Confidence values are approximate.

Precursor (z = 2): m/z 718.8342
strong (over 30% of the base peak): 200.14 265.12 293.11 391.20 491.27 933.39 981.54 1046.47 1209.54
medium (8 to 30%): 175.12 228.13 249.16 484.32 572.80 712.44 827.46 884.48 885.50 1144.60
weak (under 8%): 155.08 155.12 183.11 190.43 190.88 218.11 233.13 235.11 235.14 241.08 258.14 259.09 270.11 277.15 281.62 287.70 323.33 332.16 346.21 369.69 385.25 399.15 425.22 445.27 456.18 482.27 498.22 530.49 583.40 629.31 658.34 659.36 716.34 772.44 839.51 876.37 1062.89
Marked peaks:
- 175.12: y1
- 200.14: a2
- 228.13: b2
- 391.20: b3
- 425.22: y3
- 629.31: y5
- 716.34: y6
- 876.37: y7
- 933.39: y8
- 1046.47: y9
- 1209.54: y10
Ranking:
1. NLYIGC(cam)SGFSYR (prob. 99%)
Chemical formula: C64H93N17O19S | Mass error: -1.1 ppm | Cleavages seen: 8 of 11 | Protein match: DUF72 domain-containing protein (aq_1408, O67407) | Protein positions: 6-17 | Protein's organism: Aquifex aeolicus | Neutral mass: 1435.654 Da | Residues the ladder does not order: N1-L2, G8-F9, S10-Y11
Likely co-fragmented peptide: YEYPGDEVPVIR, 2+, precursor 718.86. Ions: b2 293.11, b3 456.18, y4 484.32, y5 583.40, y6 712.44, y7 827.46, y8 884.48, y9 981.54, y10 1144.60

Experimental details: Species sampled: Aquifex aeolicus. Sample conditions: strain: VF5; material: cells; medium: SME mineral medium with H2/CO2 and thiosulfate; time: late exponential phase; extract: soluble fraction. Proteins were subjected to digestion with trypsin. Instrument: Q Exactive; fragmentation: HCD.